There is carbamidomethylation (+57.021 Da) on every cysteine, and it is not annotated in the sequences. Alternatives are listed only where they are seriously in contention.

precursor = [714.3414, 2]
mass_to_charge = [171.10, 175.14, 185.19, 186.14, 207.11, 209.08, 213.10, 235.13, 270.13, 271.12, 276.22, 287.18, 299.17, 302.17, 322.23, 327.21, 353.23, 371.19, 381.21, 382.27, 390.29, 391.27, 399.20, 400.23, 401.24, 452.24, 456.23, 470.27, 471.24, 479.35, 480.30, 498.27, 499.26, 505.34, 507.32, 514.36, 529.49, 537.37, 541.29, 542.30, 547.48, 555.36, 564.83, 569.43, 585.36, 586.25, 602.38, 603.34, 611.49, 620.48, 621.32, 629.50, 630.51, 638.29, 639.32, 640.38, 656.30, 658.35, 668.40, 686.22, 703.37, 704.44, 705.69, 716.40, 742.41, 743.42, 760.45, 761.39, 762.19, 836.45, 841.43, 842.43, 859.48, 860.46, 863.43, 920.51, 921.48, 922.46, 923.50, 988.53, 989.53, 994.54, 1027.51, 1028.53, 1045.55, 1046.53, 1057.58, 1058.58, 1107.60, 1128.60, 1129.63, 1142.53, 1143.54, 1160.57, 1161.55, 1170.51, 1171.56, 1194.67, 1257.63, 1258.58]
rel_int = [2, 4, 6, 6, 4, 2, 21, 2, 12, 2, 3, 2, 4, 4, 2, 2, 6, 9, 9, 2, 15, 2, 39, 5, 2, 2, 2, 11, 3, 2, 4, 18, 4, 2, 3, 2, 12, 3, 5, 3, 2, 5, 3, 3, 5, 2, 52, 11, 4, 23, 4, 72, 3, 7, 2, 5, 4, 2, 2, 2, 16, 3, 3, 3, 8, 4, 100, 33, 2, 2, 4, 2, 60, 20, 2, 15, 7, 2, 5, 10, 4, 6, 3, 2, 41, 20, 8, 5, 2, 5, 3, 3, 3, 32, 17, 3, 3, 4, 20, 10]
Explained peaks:
171.10,b2
175.14,y1
276.22,y2
390.29,y3
391.27,y3 M+1
505.34,y4
541.29,a6
569.43,b6
585.36,y5-NH3
586.25,y5-NH3 M+1
602.38,y5
603.34,y5 M+1
620.48,y12-H2O^2+
629.50,y12^2+
640.38,a7
668.40,b7
703.37,y6
704.44,y6 M+1
742.41,y7-H2O
760.45,y7
761.39,y7 M+1
841.43,y8-H2O
859.48,y8
860.46,y8 M+1
923.50,b10
988.53,y9
989.53,y9 M+1
1027.51,y10-H2O
1045.55,y10
1046.53,y10 M+1
1142.53,y11-H2O
1143.54,y11-NH3
1160.57,y11
1161.55,y11 M+1
1257.63,y12
1258.58,y12 M+1
Rank 1: GLPN(+0.98)GEVGTPDNTR
Confidence in the match: 98%
Runners-up: -
PTMs: deamidation on N4
Monoisotopic mass: 1426.6688 Da
Share of listed intensity explained: 65%
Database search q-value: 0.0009
Neutral mass: 1426.668 Da

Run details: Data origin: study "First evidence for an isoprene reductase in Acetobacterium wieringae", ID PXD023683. Sample details: organism: enrichment culture (Acetobacterium wieringae and Comamonas sp.); material: cells; medium: H2/bicarbonate minimal medium; treatment: isoprene; time: 10 days. The peptides result from digestion with trypsin. Data were collected with HCD fragmentation on Orbitrap Fusion Lumos. Low-resolution MS/MS; allow 0.5 m/z on fragment masses.